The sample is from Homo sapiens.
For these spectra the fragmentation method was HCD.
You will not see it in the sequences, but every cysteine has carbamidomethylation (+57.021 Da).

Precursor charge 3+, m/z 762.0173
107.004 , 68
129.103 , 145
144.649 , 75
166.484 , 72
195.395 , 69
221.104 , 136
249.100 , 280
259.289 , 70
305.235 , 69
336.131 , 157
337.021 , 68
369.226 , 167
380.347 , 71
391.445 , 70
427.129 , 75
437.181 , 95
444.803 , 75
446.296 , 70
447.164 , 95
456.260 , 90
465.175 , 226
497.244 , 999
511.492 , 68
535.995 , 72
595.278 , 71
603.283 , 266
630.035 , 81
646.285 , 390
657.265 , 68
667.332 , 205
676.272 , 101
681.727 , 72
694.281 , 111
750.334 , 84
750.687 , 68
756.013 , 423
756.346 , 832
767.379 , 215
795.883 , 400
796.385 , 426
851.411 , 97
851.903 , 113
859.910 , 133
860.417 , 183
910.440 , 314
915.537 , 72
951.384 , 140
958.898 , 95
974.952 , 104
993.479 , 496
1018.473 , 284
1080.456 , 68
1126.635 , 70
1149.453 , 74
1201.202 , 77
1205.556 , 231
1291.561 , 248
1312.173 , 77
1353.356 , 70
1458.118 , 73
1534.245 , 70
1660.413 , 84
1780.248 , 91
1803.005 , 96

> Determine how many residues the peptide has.
The peptide has 21 residues.

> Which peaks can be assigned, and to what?
a2	221.10
b2	249.10
b3	336.13
y3	369.23
a4	437.18
b4-H2O	447.16
y4	456.26
b4	465.18
y9^2	497.24
y11^2	603.28
b12^2	646.29
y12^2	667.33
b6-H2O	676.27
b6	694.28
b14-H2O^2	750.33
p-H2O^3	756.01
p-NH3^3	756.35
y7	767.38
y15^2	795.88
y15^2 M+1	796.39
y16^2	859.91
y16^2 M+1	860.42
y17^2	910.44
b9	951.38
y18^2	974.95
y9	993.48
y19^2	1018.47
y11	1205.56
b12	1291.56

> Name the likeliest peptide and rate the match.
- (pyro)-QHSETQGAEKPDPESSHSPPR (almost certain, 99%)

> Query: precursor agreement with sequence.
The calculated m/z is 762.0123, so the error is +6.5 ppm.